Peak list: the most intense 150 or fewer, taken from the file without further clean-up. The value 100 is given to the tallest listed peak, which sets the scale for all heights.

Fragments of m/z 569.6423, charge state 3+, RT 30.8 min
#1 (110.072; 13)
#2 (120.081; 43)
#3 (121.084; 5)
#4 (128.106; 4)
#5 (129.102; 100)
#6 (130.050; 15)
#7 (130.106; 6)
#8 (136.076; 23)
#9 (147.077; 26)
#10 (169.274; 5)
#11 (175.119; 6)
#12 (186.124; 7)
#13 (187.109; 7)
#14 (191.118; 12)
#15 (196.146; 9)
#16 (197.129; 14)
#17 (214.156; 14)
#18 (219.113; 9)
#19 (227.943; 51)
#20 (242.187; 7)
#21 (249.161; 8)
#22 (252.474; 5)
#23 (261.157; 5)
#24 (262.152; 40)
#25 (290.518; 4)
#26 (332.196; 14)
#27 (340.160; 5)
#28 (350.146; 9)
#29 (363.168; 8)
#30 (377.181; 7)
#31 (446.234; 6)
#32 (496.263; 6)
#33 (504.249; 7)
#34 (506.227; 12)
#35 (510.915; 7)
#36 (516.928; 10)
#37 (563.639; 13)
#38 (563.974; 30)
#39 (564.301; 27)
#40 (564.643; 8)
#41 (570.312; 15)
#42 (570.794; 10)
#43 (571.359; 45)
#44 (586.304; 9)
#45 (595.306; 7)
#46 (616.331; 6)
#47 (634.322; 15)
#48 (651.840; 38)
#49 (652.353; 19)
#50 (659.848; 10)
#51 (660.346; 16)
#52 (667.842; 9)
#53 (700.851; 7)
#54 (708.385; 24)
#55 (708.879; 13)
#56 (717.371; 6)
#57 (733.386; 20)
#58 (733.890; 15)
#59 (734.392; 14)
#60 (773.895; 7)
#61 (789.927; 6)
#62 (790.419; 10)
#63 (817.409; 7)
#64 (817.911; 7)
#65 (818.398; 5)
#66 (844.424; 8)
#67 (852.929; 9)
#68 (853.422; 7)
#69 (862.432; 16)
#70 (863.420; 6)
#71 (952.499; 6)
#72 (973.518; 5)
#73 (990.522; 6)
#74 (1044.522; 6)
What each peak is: 120.081 (immonium F), 121.084 (immonium F isotope), 175.119 (y1), 214.156 (a2), 262.152 (y2), 363.168 (internal FSQ), 377.181 (y3), 506.227 (y4), 563.639 (precursor-H2O 3+), 563.974 (precursor-NH3 3+), 586.304 (b5-H2O), 616.331 (y10 2+), 634.322 (y5), 659.848 (y11 2+), 733.386 (y6), 734.392 (y6 isotope), 789.927 (y13 2+), 844.424 (y7-H2O), 862.432 (y7), 990.522 (y8)
Top candidate: QLFSQIKEVKEN(+0.98)SR
Match confidence: near certain
Mods: deamidation on N12
Elemental formula: C74H123N21O25
Error: +3.0 ppm
Explained intensity: 28%
Neutral mass: 1705.905 Da

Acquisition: The study covers Mus musculus and Heterocephalus glaber. The study asks how naked mole-rat hearts handle glycogen under anoxia and whether amylase protein is present in naked mole-rat and mouse organs. Heart, liver and brain homogenates from both species were separated by SDS-PAGE, and bands in the expected amylase size ranges were excised and analysed by proteomics to verify amylase. Recorded for this sample: extract: in-gel tryptic digest. Protease: trypsin. The peptide ions were fragmented by HCD; the mass spectrometer was Orbitrap Exploris 480.